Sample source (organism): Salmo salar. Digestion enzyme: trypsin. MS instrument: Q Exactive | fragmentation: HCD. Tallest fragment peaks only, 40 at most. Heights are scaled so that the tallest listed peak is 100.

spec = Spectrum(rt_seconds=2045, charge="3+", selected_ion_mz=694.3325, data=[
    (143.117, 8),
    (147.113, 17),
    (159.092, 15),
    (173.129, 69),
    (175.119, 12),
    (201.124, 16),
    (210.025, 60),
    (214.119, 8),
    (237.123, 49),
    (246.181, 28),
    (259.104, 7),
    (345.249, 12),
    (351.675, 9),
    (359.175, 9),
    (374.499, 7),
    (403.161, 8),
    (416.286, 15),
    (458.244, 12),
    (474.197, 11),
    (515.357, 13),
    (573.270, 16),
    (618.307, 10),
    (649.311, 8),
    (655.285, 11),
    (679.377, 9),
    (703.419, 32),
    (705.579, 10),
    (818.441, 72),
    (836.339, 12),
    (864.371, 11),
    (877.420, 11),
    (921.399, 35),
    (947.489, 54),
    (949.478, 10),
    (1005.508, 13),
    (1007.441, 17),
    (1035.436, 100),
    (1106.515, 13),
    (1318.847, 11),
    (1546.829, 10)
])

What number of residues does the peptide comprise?
A total of 19 residues.

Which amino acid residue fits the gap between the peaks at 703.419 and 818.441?
Delta = 115.022; match: aspartate (D) (residue mass 115.027).

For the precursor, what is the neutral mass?
The expression (m/z − 1.00728) × 3 evaluates to 2079.976 Da.

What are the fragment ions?
147.113 -> y1+ | 173.129 -> y3++ | 201.124 -> b2+ | 214.119 -> int NV | 246.181 -> y2+ | 259.104 -> int SGN | 345.249 -> y3+ | 359.175 -> int GMVA | 416.286 -> y4+ | 515.357 -> y5+ | 703.419 -> y7+ | 818.441 -> y8+ | 864.371 -> b7+ | 921.399 -> b8+ | 947.489 -> y9+ | 1007.441 -> a9+ | 1035.436 -> b9+

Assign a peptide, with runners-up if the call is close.
SIC(+57.02)REMSGNVEDGMVAVVK (confidence 99%)

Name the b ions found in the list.
b2, b7, b8 and b9.

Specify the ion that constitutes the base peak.
The identity of the m/z 1035.436 peak is b9+: the first 9 residues (SICREMSGN), charge 1+.

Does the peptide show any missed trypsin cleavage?
1 in total, after R4.